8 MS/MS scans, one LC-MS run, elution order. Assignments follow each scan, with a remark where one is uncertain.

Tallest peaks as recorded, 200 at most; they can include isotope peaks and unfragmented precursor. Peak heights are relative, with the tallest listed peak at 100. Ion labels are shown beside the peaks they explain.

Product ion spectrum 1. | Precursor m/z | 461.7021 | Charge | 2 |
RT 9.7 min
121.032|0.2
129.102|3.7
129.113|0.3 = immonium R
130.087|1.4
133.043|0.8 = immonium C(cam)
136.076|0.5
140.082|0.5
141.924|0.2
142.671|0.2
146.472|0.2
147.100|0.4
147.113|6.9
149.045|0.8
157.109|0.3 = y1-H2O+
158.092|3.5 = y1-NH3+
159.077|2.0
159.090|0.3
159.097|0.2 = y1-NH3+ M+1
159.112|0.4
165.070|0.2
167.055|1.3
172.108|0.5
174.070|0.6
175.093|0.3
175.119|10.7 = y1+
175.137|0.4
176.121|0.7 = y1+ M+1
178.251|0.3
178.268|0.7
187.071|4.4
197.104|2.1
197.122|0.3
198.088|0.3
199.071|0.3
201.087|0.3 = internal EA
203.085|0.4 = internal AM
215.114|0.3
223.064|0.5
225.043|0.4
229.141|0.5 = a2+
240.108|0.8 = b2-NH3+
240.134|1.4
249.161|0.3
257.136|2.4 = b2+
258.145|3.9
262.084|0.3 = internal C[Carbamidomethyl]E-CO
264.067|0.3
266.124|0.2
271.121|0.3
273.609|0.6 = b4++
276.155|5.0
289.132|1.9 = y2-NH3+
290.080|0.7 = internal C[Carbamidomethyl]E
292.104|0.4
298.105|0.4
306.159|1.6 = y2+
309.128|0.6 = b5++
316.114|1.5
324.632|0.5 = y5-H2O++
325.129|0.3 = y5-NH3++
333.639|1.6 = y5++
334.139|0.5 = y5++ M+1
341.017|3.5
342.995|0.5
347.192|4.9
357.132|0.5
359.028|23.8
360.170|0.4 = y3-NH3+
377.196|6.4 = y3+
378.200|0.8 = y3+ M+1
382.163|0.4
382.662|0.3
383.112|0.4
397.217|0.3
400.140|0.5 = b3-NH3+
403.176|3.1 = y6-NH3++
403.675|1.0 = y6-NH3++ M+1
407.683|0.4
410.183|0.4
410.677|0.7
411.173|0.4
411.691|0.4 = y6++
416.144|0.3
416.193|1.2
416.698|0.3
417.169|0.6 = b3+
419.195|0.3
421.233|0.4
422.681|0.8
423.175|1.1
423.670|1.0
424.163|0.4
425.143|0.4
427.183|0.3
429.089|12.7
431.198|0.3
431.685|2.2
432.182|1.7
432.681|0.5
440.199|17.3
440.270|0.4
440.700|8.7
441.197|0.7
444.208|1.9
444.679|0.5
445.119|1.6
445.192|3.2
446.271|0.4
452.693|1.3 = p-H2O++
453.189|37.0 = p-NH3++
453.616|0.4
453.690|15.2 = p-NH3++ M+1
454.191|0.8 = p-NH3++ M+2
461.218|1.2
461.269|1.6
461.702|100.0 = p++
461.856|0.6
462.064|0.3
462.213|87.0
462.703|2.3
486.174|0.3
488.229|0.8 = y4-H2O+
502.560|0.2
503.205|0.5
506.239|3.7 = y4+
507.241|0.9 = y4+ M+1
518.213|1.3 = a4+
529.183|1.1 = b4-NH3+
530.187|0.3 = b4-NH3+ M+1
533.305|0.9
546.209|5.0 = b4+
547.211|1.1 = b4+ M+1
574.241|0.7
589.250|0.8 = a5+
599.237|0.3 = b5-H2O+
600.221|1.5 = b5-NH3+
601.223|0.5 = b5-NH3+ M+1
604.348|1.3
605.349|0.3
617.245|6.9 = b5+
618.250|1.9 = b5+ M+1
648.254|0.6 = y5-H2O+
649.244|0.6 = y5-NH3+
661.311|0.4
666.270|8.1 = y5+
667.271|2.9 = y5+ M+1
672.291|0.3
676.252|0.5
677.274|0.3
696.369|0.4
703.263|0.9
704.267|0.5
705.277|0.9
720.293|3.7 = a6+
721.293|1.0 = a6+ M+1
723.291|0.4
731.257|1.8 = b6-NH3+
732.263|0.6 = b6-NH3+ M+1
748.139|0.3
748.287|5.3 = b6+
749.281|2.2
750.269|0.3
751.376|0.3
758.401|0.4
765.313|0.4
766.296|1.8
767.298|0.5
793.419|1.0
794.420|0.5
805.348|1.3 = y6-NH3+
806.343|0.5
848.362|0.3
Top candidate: [Carbamyl]-GRC[Carbamidomethyl]EAMR (confidence 0.90)
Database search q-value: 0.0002; Observed mass: 921.390 Da

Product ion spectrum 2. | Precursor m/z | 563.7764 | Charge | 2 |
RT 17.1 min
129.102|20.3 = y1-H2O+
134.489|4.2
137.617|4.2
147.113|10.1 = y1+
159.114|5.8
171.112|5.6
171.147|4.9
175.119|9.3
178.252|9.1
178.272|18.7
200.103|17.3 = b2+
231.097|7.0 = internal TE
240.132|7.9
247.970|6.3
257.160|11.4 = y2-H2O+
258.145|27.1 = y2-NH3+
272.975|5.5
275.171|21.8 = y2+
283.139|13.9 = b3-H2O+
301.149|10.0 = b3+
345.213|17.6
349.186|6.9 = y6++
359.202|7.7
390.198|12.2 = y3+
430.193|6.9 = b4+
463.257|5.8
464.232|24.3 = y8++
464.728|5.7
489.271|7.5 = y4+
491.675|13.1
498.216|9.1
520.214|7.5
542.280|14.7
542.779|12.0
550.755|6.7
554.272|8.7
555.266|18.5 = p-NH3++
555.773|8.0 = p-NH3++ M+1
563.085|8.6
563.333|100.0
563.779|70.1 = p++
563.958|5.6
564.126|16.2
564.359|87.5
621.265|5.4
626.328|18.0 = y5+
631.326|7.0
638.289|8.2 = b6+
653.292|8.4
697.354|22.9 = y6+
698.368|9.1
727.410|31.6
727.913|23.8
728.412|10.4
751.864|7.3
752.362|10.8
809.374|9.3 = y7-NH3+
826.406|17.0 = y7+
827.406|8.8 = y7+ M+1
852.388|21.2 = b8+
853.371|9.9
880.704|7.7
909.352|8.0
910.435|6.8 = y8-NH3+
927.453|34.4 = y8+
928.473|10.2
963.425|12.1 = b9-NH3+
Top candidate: [Carbamyl]-GVTEAHVDQK (confidence 0.85)
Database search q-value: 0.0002; Observed mass: 1125.538 Da

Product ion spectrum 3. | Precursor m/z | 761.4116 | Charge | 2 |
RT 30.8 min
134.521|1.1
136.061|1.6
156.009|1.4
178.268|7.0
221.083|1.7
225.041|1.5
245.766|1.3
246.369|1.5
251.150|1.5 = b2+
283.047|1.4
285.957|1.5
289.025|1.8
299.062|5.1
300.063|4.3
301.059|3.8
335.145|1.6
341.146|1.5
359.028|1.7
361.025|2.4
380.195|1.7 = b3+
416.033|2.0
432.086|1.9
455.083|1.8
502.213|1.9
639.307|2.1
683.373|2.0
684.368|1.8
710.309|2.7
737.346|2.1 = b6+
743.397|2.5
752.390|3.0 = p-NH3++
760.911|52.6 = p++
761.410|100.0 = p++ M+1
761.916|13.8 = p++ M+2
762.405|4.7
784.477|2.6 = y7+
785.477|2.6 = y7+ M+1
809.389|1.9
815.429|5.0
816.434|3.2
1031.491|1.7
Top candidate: LHEEIDRVIGPSR picked at isotope +1 (confidence 0.60)
Observed mass: 1520.809 Da (M+1 peak)

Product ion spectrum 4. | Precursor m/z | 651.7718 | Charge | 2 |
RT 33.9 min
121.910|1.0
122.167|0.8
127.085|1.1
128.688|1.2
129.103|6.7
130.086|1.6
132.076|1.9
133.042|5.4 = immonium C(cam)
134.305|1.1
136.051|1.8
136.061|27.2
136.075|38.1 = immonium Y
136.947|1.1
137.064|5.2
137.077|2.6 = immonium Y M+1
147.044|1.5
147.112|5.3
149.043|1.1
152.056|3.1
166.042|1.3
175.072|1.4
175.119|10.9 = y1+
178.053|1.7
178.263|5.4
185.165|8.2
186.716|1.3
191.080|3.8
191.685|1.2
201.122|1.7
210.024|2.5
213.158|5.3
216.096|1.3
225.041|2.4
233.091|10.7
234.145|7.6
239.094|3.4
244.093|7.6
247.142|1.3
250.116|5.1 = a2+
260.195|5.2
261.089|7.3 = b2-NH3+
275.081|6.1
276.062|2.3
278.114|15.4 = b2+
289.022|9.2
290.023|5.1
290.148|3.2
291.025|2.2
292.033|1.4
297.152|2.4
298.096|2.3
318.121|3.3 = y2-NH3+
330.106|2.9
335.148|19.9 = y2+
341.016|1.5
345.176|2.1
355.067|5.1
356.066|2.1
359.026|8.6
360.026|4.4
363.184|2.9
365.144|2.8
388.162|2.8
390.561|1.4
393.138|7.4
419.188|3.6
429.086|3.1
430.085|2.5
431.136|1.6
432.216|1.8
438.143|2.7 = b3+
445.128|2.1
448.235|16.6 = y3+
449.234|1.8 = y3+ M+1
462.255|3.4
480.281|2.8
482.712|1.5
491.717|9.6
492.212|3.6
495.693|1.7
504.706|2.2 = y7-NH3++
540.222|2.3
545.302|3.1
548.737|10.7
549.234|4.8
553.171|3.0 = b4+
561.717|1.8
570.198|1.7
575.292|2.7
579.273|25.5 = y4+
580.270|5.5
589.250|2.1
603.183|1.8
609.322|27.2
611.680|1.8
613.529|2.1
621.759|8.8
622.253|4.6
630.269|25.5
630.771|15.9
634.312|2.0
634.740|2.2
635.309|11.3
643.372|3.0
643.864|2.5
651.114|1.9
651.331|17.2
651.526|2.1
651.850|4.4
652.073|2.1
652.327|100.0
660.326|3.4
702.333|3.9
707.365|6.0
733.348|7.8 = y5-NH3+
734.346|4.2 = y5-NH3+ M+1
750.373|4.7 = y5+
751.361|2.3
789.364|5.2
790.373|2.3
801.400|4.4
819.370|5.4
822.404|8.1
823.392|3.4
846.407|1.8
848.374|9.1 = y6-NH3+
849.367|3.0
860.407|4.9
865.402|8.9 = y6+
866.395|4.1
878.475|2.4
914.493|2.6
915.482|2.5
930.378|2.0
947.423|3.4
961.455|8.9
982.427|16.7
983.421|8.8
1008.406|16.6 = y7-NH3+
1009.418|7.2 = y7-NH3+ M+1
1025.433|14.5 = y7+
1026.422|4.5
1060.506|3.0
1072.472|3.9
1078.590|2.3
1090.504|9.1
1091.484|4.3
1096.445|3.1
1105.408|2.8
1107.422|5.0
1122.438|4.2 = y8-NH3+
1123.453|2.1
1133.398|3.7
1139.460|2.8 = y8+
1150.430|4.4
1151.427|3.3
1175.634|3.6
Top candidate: YNC[Carbamidomethyl]DK[Carbamyl]MIC[Carbamidomethyl]R (confidence 0.90)
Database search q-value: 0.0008; Observed mass: 1301.529 Da

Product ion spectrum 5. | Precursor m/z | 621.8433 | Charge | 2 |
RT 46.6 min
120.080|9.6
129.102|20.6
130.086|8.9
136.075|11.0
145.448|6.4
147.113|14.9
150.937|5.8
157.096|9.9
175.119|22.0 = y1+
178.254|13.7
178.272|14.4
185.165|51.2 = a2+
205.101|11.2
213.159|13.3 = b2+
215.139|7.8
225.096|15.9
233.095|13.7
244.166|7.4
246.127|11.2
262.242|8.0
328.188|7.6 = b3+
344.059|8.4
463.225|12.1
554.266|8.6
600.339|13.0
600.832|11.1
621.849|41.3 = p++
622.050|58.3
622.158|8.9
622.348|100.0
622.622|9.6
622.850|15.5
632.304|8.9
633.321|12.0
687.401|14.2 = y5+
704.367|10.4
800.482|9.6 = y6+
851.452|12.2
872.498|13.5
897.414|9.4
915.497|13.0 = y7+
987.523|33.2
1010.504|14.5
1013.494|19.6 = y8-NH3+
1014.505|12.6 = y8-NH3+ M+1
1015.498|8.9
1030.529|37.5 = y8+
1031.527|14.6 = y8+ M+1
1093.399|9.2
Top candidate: VLDDLNK[Carbamyl]NIR (confidence 0.90)
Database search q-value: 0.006; Observed mass: 1241.672 Da

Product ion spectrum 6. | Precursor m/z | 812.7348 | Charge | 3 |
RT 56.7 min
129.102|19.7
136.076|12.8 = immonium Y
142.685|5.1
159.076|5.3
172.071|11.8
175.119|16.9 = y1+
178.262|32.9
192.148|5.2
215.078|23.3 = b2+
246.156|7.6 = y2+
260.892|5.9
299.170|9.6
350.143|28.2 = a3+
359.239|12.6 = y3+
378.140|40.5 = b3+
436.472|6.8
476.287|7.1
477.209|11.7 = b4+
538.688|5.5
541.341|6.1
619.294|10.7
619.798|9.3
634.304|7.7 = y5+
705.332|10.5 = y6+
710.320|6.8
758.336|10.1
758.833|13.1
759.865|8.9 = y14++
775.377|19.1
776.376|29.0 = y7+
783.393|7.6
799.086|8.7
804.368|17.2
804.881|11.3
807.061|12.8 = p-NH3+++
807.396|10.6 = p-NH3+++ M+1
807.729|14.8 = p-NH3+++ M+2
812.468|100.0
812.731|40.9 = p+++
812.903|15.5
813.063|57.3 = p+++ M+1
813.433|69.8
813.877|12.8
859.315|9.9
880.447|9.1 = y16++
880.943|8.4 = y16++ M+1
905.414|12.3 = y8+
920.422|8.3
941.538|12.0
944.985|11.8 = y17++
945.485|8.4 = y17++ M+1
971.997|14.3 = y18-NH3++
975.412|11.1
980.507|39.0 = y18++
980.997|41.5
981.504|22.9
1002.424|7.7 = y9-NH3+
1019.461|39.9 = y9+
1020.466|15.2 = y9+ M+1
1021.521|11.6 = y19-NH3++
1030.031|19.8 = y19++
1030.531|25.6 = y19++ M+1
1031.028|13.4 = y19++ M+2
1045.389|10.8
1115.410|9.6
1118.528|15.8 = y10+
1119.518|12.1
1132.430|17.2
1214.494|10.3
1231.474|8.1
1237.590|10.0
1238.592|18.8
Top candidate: [Carbamyl]-GNYVAEKISGQKVNEAAC[Carbamidomethyl]DIAR (confidence 0.85)
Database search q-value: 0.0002; Observed mass: 2435.183 Da

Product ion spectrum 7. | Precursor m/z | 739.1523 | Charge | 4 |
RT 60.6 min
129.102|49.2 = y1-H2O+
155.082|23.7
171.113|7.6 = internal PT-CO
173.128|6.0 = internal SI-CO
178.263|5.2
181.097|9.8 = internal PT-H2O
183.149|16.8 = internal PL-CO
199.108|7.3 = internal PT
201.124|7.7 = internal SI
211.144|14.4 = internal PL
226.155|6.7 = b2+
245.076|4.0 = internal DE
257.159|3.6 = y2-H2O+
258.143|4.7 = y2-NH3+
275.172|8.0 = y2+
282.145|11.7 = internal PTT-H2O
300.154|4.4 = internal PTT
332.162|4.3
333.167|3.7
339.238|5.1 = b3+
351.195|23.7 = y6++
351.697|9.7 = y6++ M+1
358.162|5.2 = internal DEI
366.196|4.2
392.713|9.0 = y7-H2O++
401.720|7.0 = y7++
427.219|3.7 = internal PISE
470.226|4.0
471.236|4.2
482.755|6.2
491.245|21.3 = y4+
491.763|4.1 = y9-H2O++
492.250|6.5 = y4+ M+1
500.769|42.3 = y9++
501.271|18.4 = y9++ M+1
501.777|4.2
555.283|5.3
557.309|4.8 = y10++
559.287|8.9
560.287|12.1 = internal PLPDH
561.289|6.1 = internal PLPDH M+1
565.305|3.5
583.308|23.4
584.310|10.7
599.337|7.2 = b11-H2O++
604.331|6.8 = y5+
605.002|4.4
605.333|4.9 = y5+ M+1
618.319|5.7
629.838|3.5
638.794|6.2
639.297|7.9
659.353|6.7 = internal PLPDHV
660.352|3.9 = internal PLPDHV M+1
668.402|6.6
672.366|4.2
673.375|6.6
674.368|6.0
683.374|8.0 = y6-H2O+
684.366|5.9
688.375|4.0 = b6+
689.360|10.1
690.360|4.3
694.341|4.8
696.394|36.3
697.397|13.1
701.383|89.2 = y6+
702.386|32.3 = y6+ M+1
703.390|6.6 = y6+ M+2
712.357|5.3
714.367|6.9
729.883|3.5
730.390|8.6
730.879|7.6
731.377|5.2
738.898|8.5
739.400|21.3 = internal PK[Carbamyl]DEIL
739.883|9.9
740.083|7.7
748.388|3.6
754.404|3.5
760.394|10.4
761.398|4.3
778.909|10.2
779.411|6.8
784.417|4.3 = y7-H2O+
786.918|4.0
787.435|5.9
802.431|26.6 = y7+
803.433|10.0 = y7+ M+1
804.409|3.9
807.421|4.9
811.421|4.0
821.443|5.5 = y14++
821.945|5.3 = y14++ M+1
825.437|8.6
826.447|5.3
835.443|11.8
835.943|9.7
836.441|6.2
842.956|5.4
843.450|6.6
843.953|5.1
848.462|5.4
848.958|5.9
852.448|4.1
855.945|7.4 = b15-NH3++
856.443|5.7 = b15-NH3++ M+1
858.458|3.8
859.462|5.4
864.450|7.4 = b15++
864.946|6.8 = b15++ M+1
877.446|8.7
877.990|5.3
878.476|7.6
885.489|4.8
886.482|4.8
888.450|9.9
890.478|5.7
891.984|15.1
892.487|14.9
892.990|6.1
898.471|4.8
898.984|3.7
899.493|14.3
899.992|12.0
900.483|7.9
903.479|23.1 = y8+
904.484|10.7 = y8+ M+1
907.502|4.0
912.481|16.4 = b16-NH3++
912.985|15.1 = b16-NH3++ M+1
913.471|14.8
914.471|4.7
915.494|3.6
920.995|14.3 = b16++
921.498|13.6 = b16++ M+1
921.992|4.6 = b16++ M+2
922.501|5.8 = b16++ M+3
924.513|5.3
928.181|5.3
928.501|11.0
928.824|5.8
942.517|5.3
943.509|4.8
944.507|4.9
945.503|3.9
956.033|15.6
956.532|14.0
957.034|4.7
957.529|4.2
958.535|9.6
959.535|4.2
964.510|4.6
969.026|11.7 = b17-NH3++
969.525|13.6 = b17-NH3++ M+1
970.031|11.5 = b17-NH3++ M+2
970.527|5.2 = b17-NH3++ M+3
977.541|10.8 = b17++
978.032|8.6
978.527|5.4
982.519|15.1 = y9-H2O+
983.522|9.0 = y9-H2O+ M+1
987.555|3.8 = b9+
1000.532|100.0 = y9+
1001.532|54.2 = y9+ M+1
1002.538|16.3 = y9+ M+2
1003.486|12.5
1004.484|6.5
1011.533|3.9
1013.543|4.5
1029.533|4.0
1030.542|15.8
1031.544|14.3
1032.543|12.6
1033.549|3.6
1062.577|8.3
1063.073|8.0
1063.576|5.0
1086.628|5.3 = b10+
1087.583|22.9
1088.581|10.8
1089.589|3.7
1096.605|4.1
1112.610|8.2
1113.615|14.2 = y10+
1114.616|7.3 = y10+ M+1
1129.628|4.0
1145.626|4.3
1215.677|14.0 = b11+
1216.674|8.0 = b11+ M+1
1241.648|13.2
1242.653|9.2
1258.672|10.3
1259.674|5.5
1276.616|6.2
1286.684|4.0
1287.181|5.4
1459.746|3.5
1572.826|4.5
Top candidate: KPLPDHVSIVEPK[Carbamyl]DEILPTTPISEQK (confidence 0.35); [Carbamyl]-KPLPDHVSIVEPKDEILPTTPISEQK (confidence 0.15)
Too few site-determining ions to place the modification firmly.
Observed mass: 2952.580 Da

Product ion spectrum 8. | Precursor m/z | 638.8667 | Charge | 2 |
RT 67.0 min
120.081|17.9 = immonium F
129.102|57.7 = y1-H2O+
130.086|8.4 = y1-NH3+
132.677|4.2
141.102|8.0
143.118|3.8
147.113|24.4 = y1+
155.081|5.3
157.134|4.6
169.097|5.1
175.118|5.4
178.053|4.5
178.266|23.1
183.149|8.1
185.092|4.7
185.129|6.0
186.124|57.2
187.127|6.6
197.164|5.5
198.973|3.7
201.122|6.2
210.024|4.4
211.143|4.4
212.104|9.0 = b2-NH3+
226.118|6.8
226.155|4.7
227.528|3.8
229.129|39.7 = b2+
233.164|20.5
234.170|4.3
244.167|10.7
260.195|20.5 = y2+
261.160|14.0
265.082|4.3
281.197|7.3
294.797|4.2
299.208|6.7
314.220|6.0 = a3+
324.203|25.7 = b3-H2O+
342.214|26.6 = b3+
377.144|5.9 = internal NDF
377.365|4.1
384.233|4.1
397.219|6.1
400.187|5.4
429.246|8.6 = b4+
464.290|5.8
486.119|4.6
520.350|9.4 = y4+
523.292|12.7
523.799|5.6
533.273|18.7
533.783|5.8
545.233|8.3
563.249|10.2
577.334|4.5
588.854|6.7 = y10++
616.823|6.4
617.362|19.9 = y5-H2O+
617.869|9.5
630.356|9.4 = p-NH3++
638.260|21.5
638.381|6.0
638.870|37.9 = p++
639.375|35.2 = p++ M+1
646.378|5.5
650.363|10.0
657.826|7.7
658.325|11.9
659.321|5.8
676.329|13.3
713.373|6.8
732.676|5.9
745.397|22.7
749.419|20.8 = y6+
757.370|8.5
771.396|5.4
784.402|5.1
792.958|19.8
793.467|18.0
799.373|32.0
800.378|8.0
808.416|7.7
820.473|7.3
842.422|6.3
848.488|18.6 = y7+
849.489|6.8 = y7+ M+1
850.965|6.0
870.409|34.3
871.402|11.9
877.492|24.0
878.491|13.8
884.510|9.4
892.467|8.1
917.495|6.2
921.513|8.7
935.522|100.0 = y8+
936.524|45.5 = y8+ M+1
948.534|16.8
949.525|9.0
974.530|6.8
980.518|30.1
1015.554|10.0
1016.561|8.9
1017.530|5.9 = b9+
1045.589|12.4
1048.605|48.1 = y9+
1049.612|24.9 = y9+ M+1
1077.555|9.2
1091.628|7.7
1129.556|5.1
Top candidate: [Carbamyl]-GKISVNDFIIK (confidence 0.85)
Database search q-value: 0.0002; Observed mass: 1275.719 Da

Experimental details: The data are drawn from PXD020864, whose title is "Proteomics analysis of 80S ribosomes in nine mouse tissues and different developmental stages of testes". The biological material was derived from Mus musculus. The sample: material: liver; time: adult; extract: 80S ribosome (monosome) proteins. The protease here was trypsin. Note that the data were acquired on Orbitrap Fusion Lumos with HCD fragmentation.